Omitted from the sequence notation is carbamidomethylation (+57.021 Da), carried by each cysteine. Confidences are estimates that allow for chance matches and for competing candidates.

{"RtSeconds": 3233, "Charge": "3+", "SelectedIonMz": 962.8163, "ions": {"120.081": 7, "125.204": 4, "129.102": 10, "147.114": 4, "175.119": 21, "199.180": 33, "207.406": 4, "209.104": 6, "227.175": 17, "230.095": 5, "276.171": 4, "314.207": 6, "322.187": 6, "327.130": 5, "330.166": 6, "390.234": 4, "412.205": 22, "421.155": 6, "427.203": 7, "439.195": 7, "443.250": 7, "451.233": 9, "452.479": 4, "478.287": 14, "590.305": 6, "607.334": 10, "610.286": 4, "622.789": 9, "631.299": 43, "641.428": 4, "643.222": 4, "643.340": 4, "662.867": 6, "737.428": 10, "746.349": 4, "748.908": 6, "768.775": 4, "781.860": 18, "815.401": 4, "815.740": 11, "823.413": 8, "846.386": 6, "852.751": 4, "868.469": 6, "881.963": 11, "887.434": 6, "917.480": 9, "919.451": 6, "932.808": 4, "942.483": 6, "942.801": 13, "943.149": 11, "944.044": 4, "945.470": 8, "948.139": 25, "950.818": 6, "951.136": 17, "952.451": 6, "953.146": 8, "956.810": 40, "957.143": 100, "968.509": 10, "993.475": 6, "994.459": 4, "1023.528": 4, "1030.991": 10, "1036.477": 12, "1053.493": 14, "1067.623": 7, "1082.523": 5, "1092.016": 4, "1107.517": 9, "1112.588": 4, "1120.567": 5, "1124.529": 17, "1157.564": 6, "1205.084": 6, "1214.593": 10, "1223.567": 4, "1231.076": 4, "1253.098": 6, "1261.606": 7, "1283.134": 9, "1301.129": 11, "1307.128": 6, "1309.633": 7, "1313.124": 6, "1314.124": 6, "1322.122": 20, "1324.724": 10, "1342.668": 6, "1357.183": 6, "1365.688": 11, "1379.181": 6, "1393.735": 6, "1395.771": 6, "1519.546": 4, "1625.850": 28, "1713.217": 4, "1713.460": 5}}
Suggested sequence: IISEINRLQQEATEHATESEERFR
Confidence in the match: 0.99
Intensity explained: 62% | Protein: EMILIN-1 (EMILIN1, Q9Y6C2) | Residues: 685-708 | Protein's organism: Homo sapiens | Measured neutral mass: 2885.427 Da | Order not shown by the fragments: I5-R7, L8-Q9, S19-E20
Labelled peaks: 175.119: y1, 322.187: y2, 478.287: y3, 607.334: y4, 823.413: y6, 412.205: y6(2+), 952.451: y7, 1053.493: y8, 1124.529: y9, 1261.606: y10, 631.299: y10(2+), 746.349: y12(2+), 781.860: y13(2+), 846.386: y14(2+), 1030.991: y17(2+), 887.434: y22(3+), 227.175: b2, 314.207: b3, 443.250: b4, 1067.623: b9, 1324.724: b11, 662.867: b11(2+), 1395.771: b12, 748.908: b13(2+), 1625.850: b14, 881.963: b15(2+), 917.480: b16(2+), 1205.084: b21(2+), 1283.134: b22(2+), 590.305: y4-17, 1036.477: y8-17, 1107.517: y9-17, 622.789: y10-17(2+), 1157.564: y19-17(2+), 1322.122: y22-17(2+), 1023.528: b18-18(2+), 199.180: a2, 956.810: p-18(3+), 957.143: p-17(3+), 209.104: int. HA, 330.166: int. ISE, 439.195: int. ATEH, 120.081: Imm-F

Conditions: Sample organism: Homo sapiens. Sample conditions: clinical group: histologically normal; time: fetal; material: ovary; extract: basic reversed-phase peptide fractionation; method: basic reversed-phase fractionation, LTQ Orbitrap Elite; fraction: 19. The proteins were cleaved with trypsin. Fragmentation used: HCD.